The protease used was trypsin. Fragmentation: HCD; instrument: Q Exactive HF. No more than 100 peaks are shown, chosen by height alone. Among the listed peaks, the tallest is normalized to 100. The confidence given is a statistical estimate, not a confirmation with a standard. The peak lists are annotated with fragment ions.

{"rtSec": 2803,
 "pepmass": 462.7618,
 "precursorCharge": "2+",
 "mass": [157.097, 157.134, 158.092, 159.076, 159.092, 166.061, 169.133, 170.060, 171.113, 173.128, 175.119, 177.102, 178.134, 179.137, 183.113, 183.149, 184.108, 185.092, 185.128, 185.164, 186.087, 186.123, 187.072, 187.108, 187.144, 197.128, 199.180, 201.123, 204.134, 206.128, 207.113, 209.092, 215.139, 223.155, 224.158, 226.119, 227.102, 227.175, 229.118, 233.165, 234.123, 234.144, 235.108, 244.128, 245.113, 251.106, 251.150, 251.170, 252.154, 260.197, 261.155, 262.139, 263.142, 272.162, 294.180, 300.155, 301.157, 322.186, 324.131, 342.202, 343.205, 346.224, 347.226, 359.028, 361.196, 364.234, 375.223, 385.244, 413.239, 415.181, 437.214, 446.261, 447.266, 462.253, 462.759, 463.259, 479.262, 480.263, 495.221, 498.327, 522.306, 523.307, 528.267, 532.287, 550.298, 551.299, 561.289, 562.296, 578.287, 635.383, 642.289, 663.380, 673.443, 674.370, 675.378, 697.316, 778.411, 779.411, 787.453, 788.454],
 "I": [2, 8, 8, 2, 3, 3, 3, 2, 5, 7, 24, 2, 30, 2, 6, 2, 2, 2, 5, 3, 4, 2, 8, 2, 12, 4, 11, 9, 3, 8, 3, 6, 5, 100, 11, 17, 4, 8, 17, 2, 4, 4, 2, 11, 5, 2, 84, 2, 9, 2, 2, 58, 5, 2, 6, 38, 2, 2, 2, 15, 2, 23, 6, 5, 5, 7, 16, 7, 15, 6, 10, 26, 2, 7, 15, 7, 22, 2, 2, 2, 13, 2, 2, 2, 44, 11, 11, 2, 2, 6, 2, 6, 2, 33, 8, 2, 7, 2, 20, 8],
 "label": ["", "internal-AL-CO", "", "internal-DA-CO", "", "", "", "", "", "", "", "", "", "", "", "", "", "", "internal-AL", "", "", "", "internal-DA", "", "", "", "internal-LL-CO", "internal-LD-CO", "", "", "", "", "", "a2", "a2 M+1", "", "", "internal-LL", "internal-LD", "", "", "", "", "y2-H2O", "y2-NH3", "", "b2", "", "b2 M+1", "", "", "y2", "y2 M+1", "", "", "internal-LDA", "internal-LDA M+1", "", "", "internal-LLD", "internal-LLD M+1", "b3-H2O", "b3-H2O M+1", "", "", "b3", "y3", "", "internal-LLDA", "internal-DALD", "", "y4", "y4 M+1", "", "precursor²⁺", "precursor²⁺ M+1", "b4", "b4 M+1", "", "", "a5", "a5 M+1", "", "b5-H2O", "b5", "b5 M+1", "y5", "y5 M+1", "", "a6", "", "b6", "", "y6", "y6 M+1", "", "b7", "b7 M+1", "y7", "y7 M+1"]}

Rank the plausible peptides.
HLLDALDK
Certainty: very high

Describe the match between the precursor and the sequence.
Theoretical m/z 462.7611; mass error +1.5 ppm.

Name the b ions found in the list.
b2, b3, b4, b5, b6 and b7.

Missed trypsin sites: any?
It has none.

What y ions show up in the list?
y2, y3, y4, y5, y6 and y7.